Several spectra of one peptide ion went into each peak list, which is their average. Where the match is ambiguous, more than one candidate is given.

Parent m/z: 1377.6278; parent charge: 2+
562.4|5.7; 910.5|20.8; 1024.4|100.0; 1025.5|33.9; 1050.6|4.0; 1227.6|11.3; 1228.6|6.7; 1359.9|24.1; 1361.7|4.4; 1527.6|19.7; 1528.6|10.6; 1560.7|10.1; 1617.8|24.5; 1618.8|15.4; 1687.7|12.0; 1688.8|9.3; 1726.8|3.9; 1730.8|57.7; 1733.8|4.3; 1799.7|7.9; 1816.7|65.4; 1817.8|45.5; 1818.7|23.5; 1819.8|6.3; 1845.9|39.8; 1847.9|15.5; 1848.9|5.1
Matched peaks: 1227.6 (y7), 1560.7 (y10 +GEF), 1617.8 (y11 +G), 1730.8 (y12 +L), 1845.9 (y13 +D), 1024.4 (b6), 1527.6 (b11), 1687.7 (b12 +C[Carbamidomethyl]), 1816.7 (b13 +E), 562.4 (y2-NH3), 1050.6 (y6-NH3), 1799.7 (b13-NH3), 1025.5 (b6 13C), 1228.6 (y7 13C), 1528.6 (b11 13C), 1618.8 (y11 13C), 1688.8 (b12 13C), 1817.8 (b13 13C)
Putative IDs:
- [iTRAQ8plex]-EEAC[Carbamidomethyl]DDLGGEFC[Carbamidomethyl]EPDFQK[iTRAQ8plex] - 0.90
Modifications: an iTRAQ 8-plex tag on the N-terminus, carbamidomethylation on C4, carbamidomethylation on C12 and an iTRAQ 8-plex tag on K18
Molecular formula: C103[13C]14H176N28[15N]2O42S2
Intensity explained: 82%
Source protein: Light-regulated protein 1, chloroplastic (LIR1, Q96500)
Position in protein: 121-138
Order not fixed by the main ion series: E1-D5, G9-F11, P14-K18

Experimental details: The sample is from Arabidopsis thaliana. Which fragmentation method? CID. The fragment scans are low resolution (about ±0.5 m/z).